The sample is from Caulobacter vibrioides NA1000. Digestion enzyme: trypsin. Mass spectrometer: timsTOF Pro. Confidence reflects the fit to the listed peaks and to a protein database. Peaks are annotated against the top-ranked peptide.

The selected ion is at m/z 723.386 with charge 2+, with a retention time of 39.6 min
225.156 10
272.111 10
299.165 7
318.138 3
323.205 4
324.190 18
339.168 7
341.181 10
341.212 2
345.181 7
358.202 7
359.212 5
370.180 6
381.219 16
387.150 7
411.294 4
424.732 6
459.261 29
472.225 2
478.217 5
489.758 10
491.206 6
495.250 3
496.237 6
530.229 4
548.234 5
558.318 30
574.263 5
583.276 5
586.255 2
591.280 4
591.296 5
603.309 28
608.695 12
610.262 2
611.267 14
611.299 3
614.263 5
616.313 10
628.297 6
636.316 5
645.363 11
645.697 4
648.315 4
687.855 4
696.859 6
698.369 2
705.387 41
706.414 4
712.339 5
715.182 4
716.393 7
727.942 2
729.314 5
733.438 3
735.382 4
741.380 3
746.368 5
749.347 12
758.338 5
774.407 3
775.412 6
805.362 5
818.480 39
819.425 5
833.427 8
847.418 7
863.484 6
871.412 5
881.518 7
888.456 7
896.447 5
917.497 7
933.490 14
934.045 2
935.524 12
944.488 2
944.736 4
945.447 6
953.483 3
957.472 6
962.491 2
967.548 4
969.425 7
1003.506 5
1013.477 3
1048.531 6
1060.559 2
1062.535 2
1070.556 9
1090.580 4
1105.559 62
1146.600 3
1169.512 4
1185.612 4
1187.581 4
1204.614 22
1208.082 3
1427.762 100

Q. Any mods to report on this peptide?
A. The answer is no.

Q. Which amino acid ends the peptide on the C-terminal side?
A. That is lysine (K).

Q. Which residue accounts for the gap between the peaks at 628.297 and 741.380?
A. The distance between the peaks is 113.083, which fits the residue mass of leucine or isoleucine (L/I), 113.084.

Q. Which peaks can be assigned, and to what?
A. 358.202 y3 +NPK | 459.261 y4 +T | 558.318 y5 +V | 705.387 y6 +F | 818.480 y7 +L | 933.490 y8 +D | 1048.531 y9 +D | 1105.559 y10 +G | 1204.614 y11 +V | 341.212 b3 +QLV | 628.297 b6 +GDD | 741.380 b7 +L | 888.456 b8 +F | 341.181 y3-NH3 | 1187.581 y11-NH3 | 323.205 b3-H2O | 324.190 b3-NH3 | 381.219 b4-NH3 | 495.250 b5-H2O | 496.237 b5-NH3 | 611.267 b6-NH3 | 871.412 b8-NH3 | 1070.556 b10-H2O | 387.150 internal VGDD

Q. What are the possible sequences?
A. QLVGDDLFVTNPK, 99%

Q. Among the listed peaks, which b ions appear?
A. b3, b6, b7 and b8.

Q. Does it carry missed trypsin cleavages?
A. None.

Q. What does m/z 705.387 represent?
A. The identity of the m/z 705.387 peak is y6: the last 6 residues (FVTNPK), charge 1+.